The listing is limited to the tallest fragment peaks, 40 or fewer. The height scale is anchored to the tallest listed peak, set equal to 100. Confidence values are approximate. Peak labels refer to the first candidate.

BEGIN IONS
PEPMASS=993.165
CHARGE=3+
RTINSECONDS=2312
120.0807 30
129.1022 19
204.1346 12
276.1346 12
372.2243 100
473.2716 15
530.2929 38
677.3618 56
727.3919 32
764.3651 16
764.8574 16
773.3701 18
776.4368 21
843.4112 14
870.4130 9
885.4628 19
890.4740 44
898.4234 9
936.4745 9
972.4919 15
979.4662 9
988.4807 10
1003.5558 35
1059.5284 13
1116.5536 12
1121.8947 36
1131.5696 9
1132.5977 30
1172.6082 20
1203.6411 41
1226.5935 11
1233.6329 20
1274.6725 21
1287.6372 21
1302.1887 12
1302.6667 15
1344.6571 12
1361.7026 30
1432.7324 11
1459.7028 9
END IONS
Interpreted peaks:
m/z 120.0807: imm(F)
m/z 129.1022: y1-H2O
m/z 204.1346: y2
m/z 372.2243: y4
m/z 473.2716: y5
m/z 530.2929: y6
m/z 677.3618: y7
m/z 727.3919: b5
m/z 764.3651: b14-H2O²⁺
m/z 764.8574: b14-NH3²⁺
m/z 773.3701: b14²⁺
m/z 776.4368: y8
m/z 885.4628: b7
m/z 890.4740: y9
m/z 972.4919: b8
m/z 1003.5558: y10
m/z 1059.5284: b9
m/z 1132.5977: y11
m/z 1172.6082: b10
m/z 1203.6411: y12
m/z 1274.6725: y13
m/z 1287.6372: b11
m/z 1344.6571: b12
m/z 1361.7026: y14
m/z 1432.7324: y15
Sequence: YFRFIGTSSLDGNSASAAEINVFGTPAGK
How sure: near certain, 99%
Mods: none
Calculated mass: 2976.4618 Da
Bond coverage: 20 of 28
Source protein: alpha-L-fucosidase (Amuc_0392, B2UNB9)
Position in protein: 681-709
Precursor neutral mass: 2976.473 Da
Order taken from the database: Y1-I5, G6-T7, N13-S14, P26-A27, G28-K29

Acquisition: Species sampled: Akkermansia muciniphila ATCC BAA-835. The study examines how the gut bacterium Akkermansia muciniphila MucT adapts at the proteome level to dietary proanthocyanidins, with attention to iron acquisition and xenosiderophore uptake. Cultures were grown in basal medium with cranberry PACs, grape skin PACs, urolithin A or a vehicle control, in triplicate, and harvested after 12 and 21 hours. The sample: strain: MucT (ATCC BAA-835); material: cells; medium: basal medium; treatment: vehicle control; time: 12 h. Digestion was done with trypsin. MS/MS on Orbitrap Exploris 480, fragmentation by HCD.